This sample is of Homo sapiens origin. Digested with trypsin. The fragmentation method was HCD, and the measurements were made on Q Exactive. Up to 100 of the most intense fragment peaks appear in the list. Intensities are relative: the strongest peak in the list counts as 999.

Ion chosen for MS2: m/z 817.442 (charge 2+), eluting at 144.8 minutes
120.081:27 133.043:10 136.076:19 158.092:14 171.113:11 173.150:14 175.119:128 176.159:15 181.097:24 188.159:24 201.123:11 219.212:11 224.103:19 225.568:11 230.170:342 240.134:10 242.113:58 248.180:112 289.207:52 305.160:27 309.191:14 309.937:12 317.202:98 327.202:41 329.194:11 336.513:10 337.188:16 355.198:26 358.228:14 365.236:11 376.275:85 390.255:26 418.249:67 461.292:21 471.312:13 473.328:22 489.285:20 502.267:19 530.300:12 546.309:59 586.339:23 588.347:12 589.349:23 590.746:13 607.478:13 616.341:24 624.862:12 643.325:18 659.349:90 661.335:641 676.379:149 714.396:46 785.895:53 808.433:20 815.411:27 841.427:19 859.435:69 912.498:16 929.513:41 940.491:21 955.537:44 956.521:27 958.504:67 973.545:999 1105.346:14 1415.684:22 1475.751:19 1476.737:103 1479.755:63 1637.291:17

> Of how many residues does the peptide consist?
Peptide length = 14 residues.

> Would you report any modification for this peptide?
Yes. Modification(s): a TMT 6/10/11-plex tag on the N-terminus.

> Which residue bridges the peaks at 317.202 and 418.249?
A residue mass of 101.048, that of threonine (T), matches the observed gap of 101.047.

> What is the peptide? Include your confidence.
1) [TMT6plex]-STAGDPTVPGSLFR 99%

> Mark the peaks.
120.081 -> Imm-F, 158.092 -> y1-NH3+, 175.119 -> y1+, 201.123 -> int TV, 224.103 -> int PGS-H2O, 230.170 -> cleaved tag, 242.113 -> int PGS, 289.207 -> a1+, 305.160 -> y2-NH3+, 317.202 -> b1+, 355.198 -> int TVPG, 390.255 -> a2+, 418.249 -> b2+, 461.292 -> a3+, 489.285 -> b3+, 502.267 -> int PGSLF, 546.309 -> b4+, 643.325 -> b5-H2O+, 659.349 -> y13++, 661.335 -> b5+, 676.379 -> y6+, 808.433 -> p-H2O++, 841.427 -> b7-H2O+, 859.435 -> b7+, 940.491 -> b8-H2O+, 955.537 -> y9-H2O+, 956.521 -> y9-NH3+, 958.504 -> b8+, 973.545 -> y9+

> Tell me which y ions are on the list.
y1, y6, y9 and y13.

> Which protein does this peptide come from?
Conserved oligomeric Golgi complex subunit 1 (COG1, Q8WTW3), residues 942 to 955.

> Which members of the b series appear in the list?
b1, b2, b3, b4, b5, b7 and b8.

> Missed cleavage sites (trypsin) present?
No missed cleavages.